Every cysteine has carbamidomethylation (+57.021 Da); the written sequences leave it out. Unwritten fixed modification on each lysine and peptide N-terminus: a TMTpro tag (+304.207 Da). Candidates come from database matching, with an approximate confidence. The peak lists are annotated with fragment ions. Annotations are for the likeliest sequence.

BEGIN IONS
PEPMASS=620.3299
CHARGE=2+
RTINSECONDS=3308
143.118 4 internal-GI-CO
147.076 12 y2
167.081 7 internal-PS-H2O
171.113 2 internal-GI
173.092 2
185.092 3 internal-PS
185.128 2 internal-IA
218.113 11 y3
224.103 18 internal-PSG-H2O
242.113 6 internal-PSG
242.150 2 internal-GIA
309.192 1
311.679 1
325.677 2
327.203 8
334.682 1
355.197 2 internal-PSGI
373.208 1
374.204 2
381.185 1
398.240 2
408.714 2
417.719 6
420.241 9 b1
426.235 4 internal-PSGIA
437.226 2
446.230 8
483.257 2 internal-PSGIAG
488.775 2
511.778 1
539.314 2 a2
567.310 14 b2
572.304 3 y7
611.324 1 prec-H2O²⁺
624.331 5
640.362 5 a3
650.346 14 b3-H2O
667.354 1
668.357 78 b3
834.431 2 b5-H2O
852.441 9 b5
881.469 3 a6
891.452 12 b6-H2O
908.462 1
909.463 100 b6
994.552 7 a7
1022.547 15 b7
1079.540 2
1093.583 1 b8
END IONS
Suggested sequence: DFTPSGIAGA (99%)
Elemental formula: C49[13C]7H87N11[15N]2O18
Theoretical neutral mass: 1238.6468 Da
Precursor mass error: -1.2 ppm
Backbone bonds with an ion: 7 of 9
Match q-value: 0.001
Source protein: ATP synthase F(0) complex subunit f, mitochondrial (Atp5mf, P56135)
Protein positions: 28-37
Species: Mus musculus
Observed mass: 1238.645 Da

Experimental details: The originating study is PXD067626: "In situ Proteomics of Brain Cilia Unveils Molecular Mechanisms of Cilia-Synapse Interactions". The sample analysed here came from Mus musculus. Recorded for this sample: extract: streptavidin-enriched biotinylated proteins; fraction: fraction 4. Digestion: trypsin. Fragmentation by HCD.